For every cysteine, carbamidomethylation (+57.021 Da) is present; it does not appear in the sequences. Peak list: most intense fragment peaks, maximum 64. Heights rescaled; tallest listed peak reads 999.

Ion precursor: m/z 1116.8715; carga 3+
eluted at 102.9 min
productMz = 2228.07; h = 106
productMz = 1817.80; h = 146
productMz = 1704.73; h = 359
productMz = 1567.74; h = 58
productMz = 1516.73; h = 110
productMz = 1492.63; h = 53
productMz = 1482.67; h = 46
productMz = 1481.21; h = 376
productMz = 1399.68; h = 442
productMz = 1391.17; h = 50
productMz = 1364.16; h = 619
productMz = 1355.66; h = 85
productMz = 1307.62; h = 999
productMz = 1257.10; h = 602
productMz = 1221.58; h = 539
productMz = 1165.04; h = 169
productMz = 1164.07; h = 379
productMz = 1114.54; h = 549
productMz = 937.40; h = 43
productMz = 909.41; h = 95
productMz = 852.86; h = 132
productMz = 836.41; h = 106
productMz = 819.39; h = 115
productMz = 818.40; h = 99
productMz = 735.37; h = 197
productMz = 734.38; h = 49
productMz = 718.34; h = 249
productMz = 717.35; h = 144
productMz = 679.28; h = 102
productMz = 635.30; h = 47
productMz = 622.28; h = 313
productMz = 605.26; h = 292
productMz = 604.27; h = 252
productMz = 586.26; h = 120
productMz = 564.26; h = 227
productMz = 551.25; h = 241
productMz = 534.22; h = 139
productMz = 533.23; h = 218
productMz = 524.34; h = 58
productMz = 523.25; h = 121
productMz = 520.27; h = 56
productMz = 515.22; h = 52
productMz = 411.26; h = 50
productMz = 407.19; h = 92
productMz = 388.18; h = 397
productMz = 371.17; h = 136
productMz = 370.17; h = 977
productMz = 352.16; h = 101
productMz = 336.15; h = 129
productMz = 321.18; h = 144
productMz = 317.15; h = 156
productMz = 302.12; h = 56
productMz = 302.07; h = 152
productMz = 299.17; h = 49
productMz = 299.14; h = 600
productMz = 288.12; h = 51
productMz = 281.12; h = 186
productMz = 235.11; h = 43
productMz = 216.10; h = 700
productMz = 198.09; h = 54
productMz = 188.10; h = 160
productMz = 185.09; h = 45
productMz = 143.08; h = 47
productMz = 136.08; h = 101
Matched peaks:
321.18 → y3
564.26 → y5
679.28 → y6
1492.63 → y12
1704.73 → y14
852.86 → y14²⁺
1817.80 → y15
909.41 → y15²⁺
2228.07 → y19
1114.54 → y19²⁺
1164.07 → y20²⁺
1221.58 → y21²⁺
1257.10 → y22²⁺
1307.62 → y23²⁺
1364.16 → y24²⁺
1399.68 → y25²⁺
1481.21 → y26²⁺
1516.73 → y27²⁺
216.10 → b2
317.15 → b3
388.18 → b4
551.25 → b5
622.28 → b6
735.37 → b7
836.41 → b8
1355.66 → y24-NH3²⁺
1391.17 → y25-NH3²⁺
198.09 → b2-H2O
299.14 → b3-H2O
370.17 → b4-H2O
533.23 → b5-H2O
534.22 → b5-NH3
604.27 → b6-H2O
605.26 → b6-NH3
717.35 → b7-H2O
718.34 → b7-NH3
818.40 → b8-H2O
819.39 → b8-NH3
188.10 → a2
523.25 → a5
185.09 → internal PS
235.11 → internal AY
288.12 → internal TAD
336.15 → internal TAY
407.19 → internal TAYA
411.26 → internal PSLI
524.34 → internal PSLIL
136.08 → imm(Y)
Ranking:
- NTTAYALTADVPSLILPDKTYYEEDNESSK	0.99
PTMs: none
Formula: C147H226N34O55
Calculated mass: 3347.5933 Da
Share of listed intensity explained: 90%
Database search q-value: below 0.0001
Species: Liquorilactobacillus hordei

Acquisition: Sample conditions: organism: Liquorilactobacillus hordei; strain: TMW 1.1822; material: whole culture cells; treatment: none (single culture); time: 10 hour; medium: water kefir medium. The sample was digested using trypsin. Acquisition details: instrument Q Exactive HF, fragmentation HCD.